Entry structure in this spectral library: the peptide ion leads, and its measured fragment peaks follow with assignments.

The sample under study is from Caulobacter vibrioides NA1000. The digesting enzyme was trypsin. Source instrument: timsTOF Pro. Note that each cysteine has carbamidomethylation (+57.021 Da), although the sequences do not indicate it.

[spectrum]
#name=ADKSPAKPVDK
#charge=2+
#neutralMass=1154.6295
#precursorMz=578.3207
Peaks
216.130 (20)
244.129 (50) <y2-H2O>
263.138 (19)
297.155 (42) <b3-H2O>
316.169 (13)
384.188 (31) <b4-H2O>
396.223 (20)
396.264 (25) <int. AKPV>
423.261 (15)
441.188 (19)
456.211 (16)
458.263 (61) <y4>
485.290 (16) <y9++>
497.762 (16)
498.239 (54)
513.320 (21)
526.200 (25)
527.698 (25)
546.760 (18)
553.221 (17)
562.245 (16)
570.323 (19)
580.346 (17)
613.870 (19)
650.115 (22)
654.353 (13)
657.392 (22) <y6>
698.386 (17) <b7>
698.407 (14)
754.444 (142) <y7>
754.477 (23)
757.453 (21)
824.469 (14)
841.477 (93) <y8>
843.431 (15)
858.403 (17)
912.309 (19)
970.584 (82)
1084.597 (57) <y10>
1155.635 (999) <precursor>
Estimated probability: 0.99

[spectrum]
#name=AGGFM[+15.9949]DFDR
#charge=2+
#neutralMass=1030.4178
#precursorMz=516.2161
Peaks
299.630 (88)
305.159 (71)
306.164 (72)
323.108 (78)
333.126 (75)
385.137 (78)
388.195 (67)
392.719 (81)
414.137 (88)
418.194 (95)
420.186 (288) <y3-NH3>
424.678 (165)
437.213 (530) <y3>
452.191 (184) <y7++>
462.694 (67)
466.701 (69)
466.715 (89)
480.703 (342) <y8++>
480.779 (99)
481.196 (88)
484.223 (72) <precursor-CH4SO++>
552.240 (800) <y4>
632.369 (141)
635.276 (752)
652.841 (149)
653.320 (67)
682.245 (87) <y5-NH3>
699.277 (999) <y5>
717.357 (114)
782.355 (210) <y6-CH4SO>
822.378 (88)
839.378 (81)
841.365 (87)
846.355 (140) <y6>
848.345 (67)
896.379 (236)
903.381 (114) <y7>
905.381 (120)
960.389 (157) <y8>
960.404 (322)
Estimated probability: 0.99